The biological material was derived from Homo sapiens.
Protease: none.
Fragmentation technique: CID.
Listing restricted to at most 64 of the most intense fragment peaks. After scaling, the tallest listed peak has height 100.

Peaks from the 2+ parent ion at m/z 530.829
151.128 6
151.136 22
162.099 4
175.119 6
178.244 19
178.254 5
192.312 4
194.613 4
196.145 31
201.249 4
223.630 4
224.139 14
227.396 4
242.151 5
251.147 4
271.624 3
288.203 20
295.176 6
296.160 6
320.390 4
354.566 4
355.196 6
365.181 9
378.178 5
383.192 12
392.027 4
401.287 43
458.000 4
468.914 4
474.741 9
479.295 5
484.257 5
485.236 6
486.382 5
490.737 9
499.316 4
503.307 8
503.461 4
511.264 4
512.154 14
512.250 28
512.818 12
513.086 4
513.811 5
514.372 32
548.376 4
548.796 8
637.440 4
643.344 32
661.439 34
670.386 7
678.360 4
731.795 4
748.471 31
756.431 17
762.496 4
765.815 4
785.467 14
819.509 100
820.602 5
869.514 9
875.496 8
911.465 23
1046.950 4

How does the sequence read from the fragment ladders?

With a charge of 2+, the precursor at m/z 530.829 amounts to 1059.643 Da as a neutral molecule.

The y-ion series, read from the C-terminus, with a start of 19.018 (water plus a proton):
y1 175.119: +156.101 = R
y2 288.203: +113.084 = L/I
y3 401.287: +113.084 = L/I
y4 514.372: +113.085 = L/I
y5 661.439: +147.067 = F
y6 748.471: +87.032 = S
y7 819.509: +71.038 = A
Difference between MH+ and the last y ion: 241.14 = a gap that could be L/I + Q

Partial sequence: <241.14>ASFLLLR. Any L could be I.

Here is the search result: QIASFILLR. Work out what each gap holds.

241.14: QI, 241.143 by calculation
Peptide mass: 1059.644 Da (calculated).

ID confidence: almost certain
Ion assignments:
y1: 175.119
y2: 288.203
y3: 401.287
y4: 514.372
y5: 661.439
y6: 748.471
y7: 819.509
b2: 242.151
b2-H2O: 224.139
b3-H2O: 295.176
b3-NH3: 296.160
b4-NH3: 383.192
b6-NH3: 643.344
b7-NH3: 756.431
b8-NH3: 869.514